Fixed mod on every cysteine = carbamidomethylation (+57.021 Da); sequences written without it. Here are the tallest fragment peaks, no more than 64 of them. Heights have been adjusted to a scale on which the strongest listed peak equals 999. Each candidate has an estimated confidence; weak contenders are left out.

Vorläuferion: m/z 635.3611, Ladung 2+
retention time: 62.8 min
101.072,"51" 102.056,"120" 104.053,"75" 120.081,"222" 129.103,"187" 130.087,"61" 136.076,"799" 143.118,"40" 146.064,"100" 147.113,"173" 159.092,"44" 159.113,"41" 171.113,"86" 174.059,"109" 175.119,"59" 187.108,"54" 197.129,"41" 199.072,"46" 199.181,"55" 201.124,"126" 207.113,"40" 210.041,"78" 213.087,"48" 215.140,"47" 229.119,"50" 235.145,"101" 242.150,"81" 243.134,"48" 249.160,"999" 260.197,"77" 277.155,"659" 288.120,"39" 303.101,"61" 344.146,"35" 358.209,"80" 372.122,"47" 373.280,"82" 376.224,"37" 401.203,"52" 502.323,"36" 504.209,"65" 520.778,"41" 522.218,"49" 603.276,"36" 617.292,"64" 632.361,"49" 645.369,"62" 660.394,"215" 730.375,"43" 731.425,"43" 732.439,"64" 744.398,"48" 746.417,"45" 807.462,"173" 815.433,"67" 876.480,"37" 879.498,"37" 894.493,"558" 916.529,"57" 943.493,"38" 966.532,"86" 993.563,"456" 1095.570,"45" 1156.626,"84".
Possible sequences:
* LYVSFGTEILK (99%)
PTMs: none; Theoretical neutral mass: 1268.7016 Da; Precursor mass error: +4.7 ppm; Matched intensity: 70%; Bonds covered: 9 of 10; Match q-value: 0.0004; Measured neutral mass: 1268.708 Da; Residues the ladder does not order: G6-T7
Explained peaks:
  147.11 y1
  260.20 y2
  373.28 y3
  502.32 y4
  660.39 y6
  807.46 y7
  894.49 y8
  993.56 y9
  1156.63 y10
  277.16 b2
  376.22 b3
  129.10 y1-H2O
  130.09 y1-NH3
  876.48 y8-H2O
  358.21 b3-H2O
  249.16 a2
  159.11 internal-VS-CO
  187.11 internal-VS
  215.14 internal-EI-CO
  243.13 internal-EI
  288.12 internal-GTE
  401.20 internal-GTEI
  102.06 imm E
  120.08 imm F
  136.08 imm Y

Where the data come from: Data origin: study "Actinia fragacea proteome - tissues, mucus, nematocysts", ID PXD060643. Sampled organism(s): Actinia fragacea. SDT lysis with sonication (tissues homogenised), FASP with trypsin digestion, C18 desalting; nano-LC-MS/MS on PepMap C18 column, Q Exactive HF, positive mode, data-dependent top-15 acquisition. Sample conditions: extract: SDT buffer protein extract, trypsin digest. Proteolytic enzyme: trypsin. Spectra were recorded on Q Exactive HF using HCD fragmentation.